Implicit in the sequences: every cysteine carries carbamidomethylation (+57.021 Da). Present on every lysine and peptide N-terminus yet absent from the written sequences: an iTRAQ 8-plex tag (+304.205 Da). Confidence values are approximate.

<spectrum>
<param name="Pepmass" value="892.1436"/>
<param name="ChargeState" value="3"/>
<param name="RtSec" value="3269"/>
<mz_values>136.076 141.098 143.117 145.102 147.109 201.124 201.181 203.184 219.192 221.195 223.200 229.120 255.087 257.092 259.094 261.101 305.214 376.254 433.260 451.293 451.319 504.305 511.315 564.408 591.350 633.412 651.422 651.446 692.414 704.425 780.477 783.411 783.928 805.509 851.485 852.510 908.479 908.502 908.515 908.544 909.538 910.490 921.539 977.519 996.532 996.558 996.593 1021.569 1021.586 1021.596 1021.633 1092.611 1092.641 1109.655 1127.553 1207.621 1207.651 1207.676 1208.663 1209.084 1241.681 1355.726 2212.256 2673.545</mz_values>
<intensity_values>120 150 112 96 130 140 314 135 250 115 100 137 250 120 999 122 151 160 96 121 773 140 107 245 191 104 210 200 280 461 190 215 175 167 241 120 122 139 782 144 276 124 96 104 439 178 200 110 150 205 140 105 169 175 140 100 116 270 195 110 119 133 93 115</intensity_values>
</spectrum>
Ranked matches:
1. AGASLFGIADLNMLSEESLK [90%]
Molecular formula: C104[13C]14H196N28[15N]2O37S | Bonds covered: 15 of 19 | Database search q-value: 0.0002
Interpreted peaks: 305.214 = whole tag, 376.254 = b1, 451.319 = y1, 504.305 = b3, 564.408 = y2, 591.350 = b4, 633.412 = y3-H2O, 651.446 = y3, 704.425 = b5, 780.477 = y4, 783.411 = y11-NH3^2, 851.485 = b6, 908.515 = b7, 977.519 = y15-NH3^2, 996.558 = y6, 1021.596 = b8, 1092.611 = y7-NH3, 1092.641 = b9, 1109.655 = y7, 1207.651 = b10

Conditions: The sample originates from Arachis hypogaea. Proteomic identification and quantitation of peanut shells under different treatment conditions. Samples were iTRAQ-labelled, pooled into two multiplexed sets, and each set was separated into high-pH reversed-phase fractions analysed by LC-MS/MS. Experimental condition: run type: fraction series; material: shell; extract: high-pH reversed-phase peptide fraction; itraq channels: mixed treatment conditions. Enzyme used for proteolysis: trypsin. The instrument used was TripleTOF 5600.